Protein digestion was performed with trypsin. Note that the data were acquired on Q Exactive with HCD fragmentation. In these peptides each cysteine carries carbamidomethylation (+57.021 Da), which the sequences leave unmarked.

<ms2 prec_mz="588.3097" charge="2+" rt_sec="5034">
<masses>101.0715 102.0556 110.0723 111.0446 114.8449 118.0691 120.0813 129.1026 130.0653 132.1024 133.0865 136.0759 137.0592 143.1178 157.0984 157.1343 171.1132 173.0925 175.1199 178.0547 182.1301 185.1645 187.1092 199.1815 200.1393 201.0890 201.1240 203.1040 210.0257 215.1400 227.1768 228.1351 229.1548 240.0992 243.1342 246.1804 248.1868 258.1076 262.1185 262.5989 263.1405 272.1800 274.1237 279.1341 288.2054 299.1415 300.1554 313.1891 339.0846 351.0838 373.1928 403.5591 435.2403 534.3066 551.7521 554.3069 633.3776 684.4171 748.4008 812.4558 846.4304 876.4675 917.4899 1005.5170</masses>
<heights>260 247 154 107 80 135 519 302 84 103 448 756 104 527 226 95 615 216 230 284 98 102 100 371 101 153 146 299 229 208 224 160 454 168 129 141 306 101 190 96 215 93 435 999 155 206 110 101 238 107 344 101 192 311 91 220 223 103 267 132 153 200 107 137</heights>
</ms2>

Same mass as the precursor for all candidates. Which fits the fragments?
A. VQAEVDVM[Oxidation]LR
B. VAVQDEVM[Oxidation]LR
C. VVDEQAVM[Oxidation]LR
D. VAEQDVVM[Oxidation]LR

Option: D; peptide: VAEQDVVM[Oxidation]LR.

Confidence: high, 99%
Identified fragments: b2 = 171.1132; a2 = 143.1178; y4 = 534.3066; y6 = 748.4008; Imm-Q = 101.0715; Imm-E = 102.0556; y1 = 175.1199; y5 = 633.3776; y7 = 876.4675; y3 = 435.2403; y2 = 288.2054; y8 = 1005.5170; b3 = 300.1554